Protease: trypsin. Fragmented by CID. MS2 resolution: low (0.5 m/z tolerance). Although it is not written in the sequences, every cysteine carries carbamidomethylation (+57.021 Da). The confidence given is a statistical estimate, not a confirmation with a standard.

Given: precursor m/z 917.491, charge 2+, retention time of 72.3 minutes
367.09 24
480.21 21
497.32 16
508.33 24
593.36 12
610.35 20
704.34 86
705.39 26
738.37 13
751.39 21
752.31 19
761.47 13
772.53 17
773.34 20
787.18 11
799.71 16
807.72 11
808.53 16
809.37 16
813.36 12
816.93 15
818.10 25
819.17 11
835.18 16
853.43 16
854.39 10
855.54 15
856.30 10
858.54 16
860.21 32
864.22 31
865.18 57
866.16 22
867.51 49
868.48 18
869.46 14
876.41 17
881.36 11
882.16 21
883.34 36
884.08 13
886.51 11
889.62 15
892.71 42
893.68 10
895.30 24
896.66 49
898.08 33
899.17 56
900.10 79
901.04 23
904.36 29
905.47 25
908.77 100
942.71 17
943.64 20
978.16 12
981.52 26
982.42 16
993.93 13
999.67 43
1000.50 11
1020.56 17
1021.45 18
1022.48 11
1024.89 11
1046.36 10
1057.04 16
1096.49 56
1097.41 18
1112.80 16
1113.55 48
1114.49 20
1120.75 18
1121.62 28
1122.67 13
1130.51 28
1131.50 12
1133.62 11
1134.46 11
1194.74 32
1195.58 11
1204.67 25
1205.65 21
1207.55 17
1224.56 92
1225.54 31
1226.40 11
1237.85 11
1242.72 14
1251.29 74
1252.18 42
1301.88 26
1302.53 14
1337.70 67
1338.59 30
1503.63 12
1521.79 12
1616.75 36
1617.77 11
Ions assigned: 704.34 -> y_6 | 867.51 -> y_7 | 981.52 -> y_8 | 1096.49 -> y_9 | 1224.56 -> y_10 | 1337.70 -> y_11 | 1521.79 -> y_13 | 761.47 -> y_13 2+ | 818.10 -> y_14 2+ | 497.32 -> b_5 | 610.35 -> b_6 | 738.37 -> b_7 | 853.43 -> b_8 | 1130.51 -> b_10 | 1503.63 -> b_13 | 1616.75 -> b_14 | 1207.55 -> y_10-NH3 | 367.09 -> b_4-NH3 | 480.21 -> b_5-NH3 | 593.36 -> b_6-NH3 | 1113.55 -> b_10-NH3 | 908.77 -> precursor-H2O 2+ | 705.39 -> y_6 M+1 | 854.39 -> b_8 M+1 | 868.48 -> y_7 M+1 | 982.42 -> y_8 M+1 | 1097.41 -> y_9 M+1 | 1114.49 -> b_10-NH3 M+1 | 1131.50 -> b_10 M+1 | 1225.54 -> y_10 M+1
Candidate: QALALLQDNYPEFIAK
Reliability: very strong
Could also be: none
Monoisotopic mass: 1832.9672 Da
Bonds covered: 10 of 15